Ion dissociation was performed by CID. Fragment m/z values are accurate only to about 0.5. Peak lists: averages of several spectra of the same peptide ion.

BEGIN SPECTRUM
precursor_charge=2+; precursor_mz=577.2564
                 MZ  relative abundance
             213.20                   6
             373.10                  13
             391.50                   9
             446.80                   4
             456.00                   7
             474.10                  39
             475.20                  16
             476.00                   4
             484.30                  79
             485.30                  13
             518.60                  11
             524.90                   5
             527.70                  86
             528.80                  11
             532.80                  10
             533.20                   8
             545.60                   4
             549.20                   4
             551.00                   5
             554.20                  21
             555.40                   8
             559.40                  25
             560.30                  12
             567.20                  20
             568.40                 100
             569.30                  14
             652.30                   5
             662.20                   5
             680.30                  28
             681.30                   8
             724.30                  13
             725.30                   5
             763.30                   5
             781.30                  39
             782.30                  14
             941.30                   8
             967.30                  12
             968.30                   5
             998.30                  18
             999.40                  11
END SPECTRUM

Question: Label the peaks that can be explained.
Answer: 213.20: y2 +GH, 474.10: y4 +TC[+57.0215], 724.30: y6 +HI, 781.30: y7 +G, 967.30: y9 +GE, 484.30: y9(2+), 527.70: y10(2+) +S, 567.20: b6, 680.30: b7 +I, 941.30: b9 +TC[+57.0215], 998.30: b10 +G, 446.80: y8-H2O(2+), 549.20: b6-H2O, 662.20: b7-H2O, 652.30: a7, 373.10: y3 or b4, 568.40: precursor-H2O(2+), 475.20: y4 M+1, 681.30: b7 M+1, 725.30: y6 M+1, 782.30: y7 M+1, 968.30: y9 M+1, 999.40: b10 M+1

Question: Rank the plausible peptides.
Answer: {"VSGEGHITC[+57.0215]GH": 0.99}

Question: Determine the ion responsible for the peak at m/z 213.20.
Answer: m/z 213.20 is assigned as y2, that is, the last 2 residues (GH), charge 1+.